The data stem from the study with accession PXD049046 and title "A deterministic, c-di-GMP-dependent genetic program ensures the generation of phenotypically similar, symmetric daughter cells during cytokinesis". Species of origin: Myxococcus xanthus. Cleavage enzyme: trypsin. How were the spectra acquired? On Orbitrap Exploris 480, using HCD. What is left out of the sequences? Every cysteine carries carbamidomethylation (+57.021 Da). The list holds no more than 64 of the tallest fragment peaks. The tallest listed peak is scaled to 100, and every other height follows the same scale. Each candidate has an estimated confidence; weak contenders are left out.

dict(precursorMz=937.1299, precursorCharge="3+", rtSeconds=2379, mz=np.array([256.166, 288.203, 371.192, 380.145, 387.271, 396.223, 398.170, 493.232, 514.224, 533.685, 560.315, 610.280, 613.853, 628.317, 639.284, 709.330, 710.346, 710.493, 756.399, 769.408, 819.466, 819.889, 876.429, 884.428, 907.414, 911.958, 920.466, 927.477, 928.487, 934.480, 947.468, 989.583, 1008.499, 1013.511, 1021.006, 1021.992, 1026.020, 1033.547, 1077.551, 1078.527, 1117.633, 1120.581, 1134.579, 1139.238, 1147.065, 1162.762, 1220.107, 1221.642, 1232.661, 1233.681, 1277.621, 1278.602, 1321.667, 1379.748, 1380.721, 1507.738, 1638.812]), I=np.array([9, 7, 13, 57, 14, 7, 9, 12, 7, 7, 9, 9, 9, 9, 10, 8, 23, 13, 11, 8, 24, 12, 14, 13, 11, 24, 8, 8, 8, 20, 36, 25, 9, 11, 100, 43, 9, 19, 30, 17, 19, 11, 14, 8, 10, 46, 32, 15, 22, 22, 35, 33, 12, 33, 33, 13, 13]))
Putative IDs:
  AALDNGNIFAALMDACKVCTLGQLSR (99%)
Intensity explained: 38%
Bond coverage: 14 of 25
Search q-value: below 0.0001
Source protein: Fused isobutyryl-CoA mutase (icmF, A0A7Y4MQV6)
Organism: Myxococcus xanthus
Precursor neutral mass: 2808.368 Da
Order not shown by the fragments: A1-L3, N5-G6, D14-A15, C16-K17, C19-L21, G22-R26
Fragment annotation: 256.166 b3 | 371.192 b4 | 560.315 y5 | 639.284 b7-NH3 | 819.889 y14^2 | 876.429 y15^2 | 911.958 y16^2 | 934.480 y8 | 947.468 y17^2 | 1021.006 y18^2 | 1033.547 y9 | 1077.551 y19^2 | 1134.579 y20^2 | 1220.107 y22^2 | 1277.621 y23^2 | 1321.667 y11 | 1507.738 y13